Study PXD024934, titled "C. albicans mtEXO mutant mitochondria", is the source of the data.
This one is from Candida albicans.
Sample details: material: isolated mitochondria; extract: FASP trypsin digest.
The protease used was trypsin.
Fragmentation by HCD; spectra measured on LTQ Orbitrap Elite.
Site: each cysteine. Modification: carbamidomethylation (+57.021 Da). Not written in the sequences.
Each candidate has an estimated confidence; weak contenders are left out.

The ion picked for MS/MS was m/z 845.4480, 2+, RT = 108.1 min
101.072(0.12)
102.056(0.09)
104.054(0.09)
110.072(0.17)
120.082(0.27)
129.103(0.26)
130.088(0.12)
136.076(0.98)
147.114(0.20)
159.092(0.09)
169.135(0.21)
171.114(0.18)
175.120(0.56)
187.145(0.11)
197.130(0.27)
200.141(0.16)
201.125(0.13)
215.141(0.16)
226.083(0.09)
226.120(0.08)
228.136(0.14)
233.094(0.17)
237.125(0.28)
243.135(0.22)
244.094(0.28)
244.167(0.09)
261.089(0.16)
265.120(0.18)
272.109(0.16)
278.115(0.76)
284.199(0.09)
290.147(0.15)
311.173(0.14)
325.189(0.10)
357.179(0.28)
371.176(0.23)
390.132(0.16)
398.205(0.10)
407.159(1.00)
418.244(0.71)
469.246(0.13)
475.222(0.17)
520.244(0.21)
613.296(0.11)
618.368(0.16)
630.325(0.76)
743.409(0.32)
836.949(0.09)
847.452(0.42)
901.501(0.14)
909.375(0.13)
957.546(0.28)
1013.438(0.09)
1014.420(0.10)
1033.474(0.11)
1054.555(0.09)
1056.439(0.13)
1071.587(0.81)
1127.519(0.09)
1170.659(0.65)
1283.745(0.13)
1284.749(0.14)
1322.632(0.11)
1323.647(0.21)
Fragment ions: 175.120 (y1); 418.244 (y4); 630.325 (y6); 743.409 (y7); 957.546 (y9); 1071.587 (y10); 1170.659 (y11); 1283.745 (y12); 278.115 (b2); 407.159 (b3); 520.244 (b4); 613.296 (y6-NH3); 1054.555 (y10-NH3); 261.089 (b2-NH3); 390.132 (b3-NH3); 187.145 (internal-LT-CO); 197.130 (internal-LT-H2O); 200.141 (internal-NL-CO); 215.141 (internal-LT); 226.083 (internal-NE-H2O); 228.136 (internal-NL); 243.135 (internal-EI); 244.094 (internal-NE); 357.179 (internal-NEI); 102.056 (immonium E); 136.076 (immonium Y); 1284.749 (y12 isotope)
Peptide call: YNEIVNLTLPDGSVR (0.99)
Modifications: none
Molecular formula: C74H120N20O25
Theoretical neutral mass: 1688.8733 Da
Error: +4.8 ppm
Backbone bonds with an ion: 9 of 14
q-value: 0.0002
From protein: V-type proton ATPase subunit B (VMA2, Q59PT0)
Position in protein: 49-63
Measured neutral mass: 1688.881 Da
Order taken from the database: Y1-N2, L7-T8, P10-D11, G12-V14